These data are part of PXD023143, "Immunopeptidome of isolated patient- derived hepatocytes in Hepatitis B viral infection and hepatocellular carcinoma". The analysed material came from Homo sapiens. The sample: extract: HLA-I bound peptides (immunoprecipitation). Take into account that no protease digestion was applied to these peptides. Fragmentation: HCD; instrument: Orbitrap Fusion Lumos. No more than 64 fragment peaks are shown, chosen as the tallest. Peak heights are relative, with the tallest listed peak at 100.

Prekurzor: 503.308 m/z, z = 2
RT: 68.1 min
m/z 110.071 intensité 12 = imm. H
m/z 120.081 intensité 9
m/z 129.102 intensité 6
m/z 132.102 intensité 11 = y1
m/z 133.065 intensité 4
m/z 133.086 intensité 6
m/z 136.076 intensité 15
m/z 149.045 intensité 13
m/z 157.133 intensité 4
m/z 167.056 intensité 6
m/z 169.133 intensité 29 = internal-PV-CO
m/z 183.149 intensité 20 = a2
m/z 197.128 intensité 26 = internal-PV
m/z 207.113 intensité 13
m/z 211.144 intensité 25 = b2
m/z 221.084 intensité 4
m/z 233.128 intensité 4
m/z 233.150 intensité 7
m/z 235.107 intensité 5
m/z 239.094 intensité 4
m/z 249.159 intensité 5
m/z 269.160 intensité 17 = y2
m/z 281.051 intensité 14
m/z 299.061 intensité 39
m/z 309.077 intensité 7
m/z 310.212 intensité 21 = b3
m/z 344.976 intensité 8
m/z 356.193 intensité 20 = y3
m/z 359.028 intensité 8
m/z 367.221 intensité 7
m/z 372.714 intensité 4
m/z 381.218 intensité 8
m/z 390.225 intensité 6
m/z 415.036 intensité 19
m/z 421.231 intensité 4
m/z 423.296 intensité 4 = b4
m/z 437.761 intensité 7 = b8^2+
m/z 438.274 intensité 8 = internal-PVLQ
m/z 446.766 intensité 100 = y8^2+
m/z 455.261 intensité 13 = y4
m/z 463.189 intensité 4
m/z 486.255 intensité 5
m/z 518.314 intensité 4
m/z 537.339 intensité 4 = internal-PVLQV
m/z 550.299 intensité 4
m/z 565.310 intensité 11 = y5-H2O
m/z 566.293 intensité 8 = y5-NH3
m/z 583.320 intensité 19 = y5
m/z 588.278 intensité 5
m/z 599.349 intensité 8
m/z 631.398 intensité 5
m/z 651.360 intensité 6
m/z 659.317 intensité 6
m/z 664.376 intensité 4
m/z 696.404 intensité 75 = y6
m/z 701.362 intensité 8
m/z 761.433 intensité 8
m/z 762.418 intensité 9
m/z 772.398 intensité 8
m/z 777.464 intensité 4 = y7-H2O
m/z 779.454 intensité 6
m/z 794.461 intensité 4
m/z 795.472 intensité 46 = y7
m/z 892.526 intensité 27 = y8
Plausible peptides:
* LPVLQVSHI | 0.99
Mods: none
Molecular formula: C47H80N12O12
Theoretical neutral mass: 1004.6019 Da
Intensity explained: 61%
Bonds covered: 8 of 8
Source protein: Protein NOXP20 (FAM114A1, Q8IWE2)
Species: Homo sapiens
Observed mass: 1004.601 Da
Order not fixed by the main ion series: none